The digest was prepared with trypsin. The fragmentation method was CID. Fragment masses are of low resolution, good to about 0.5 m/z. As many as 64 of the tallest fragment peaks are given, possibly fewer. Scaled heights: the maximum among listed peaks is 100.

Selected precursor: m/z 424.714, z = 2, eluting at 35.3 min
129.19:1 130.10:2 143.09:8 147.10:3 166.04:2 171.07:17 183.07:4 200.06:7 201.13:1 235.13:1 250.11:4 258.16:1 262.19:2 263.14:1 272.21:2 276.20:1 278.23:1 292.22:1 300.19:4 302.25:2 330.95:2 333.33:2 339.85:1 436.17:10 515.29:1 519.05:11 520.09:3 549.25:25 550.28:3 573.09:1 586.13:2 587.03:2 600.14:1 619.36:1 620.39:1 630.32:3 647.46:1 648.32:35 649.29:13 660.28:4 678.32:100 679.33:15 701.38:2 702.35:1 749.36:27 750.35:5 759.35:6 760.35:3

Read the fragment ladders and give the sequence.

Charge 2+ and m/z 424.714 put the neutral mass of the precursor at 847.413 Da.

y ladder (C-terminus first), start = water + proton (19.018):
y1 147.10: +128.08 = K/Q
y3 436.17: +289.07 = a mass that would fit C(+57.02) + E
y4 549.25: +113.08 = L/I
y5 678.32: +129.07 = E
y6 749.36: +71.04 = A
From the last y ion up to MH+: 99.06 = V

b ladder, read from the N-terminal end, beginning with a proton (1.007):
b2 171.07: +170.06 = a mass that would fit A + V, or G + L/I
b3 300.19: +129.12 = E

Partial sequence: VAEL(289.07 Da)(K/Q). L is written for L/I.

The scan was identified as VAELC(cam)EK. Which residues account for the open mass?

Gap 289.07 -> C(cam)E (289.073)
Its calculated mass is 847.411 Da, and the precursor gives 847.413.

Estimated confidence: firm, 99%
Peak labels:
- y_5, 678.32
- y_6, 749.36
- y_4, 549.25
- b_2, 171.07
- y_5 13C, 679.33
- y_3, 436.17
- a_2, 143.09
- y_6 13C, 750.35
- b_3, 300.19
- y_5-H2O, 660.28
- y_4 13C, 550.28
- y_1, 147.10